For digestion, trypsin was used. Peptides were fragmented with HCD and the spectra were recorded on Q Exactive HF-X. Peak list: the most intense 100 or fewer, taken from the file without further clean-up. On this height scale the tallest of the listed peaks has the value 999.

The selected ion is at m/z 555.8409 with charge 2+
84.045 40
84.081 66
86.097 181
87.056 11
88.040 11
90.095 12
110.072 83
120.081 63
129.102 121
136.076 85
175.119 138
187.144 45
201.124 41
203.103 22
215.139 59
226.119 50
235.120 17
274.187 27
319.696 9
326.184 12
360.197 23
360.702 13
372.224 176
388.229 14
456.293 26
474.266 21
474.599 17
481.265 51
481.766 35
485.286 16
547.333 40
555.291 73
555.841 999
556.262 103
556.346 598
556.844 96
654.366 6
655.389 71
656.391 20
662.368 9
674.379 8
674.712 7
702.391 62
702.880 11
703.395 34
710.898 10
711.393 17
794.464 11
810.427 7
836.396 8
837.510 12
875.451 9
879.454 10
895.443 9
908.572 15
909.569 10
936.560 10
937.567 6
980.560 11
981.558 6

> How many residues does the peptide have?
11 residues in total.

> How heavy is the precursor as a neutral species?
Applying (m/z − 1.00728) × 2 yields 1109.667 Da.

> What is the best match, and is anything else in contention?
LSVRPGIGGVR (confidence 0.99)

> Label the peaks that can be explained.
555.841 [p++] | 556.346 [p++ M+1] | 86.097 [imm L/I] | 175.119 [y1] | 556.844 [p++ M+2] | 655.389 [y7] | 201.124 [b2] | 547.333 [p-NH3++] | 274.187 [y2] | 456.293 [b4] | 656.391 [y7 M+1] | 908.572 [a10] | 388.229 [y4] | 794.464 [y8-NH3] | 980.560 [y10-NH3] | 936.560 [b10] | 909.569 [a10 M+1] | 981.558 [y10-NH3 M+1] | 937.567 [b10 M+1]

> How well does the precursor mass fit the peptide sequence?
By calculation the m/z is 555.8407, which means an error of +0.3 ppm.

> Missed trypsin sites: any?
No missed sites.

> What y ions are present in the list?
y1, y2, y4 and y7.

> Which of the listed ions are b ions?
b2, b4 and b10.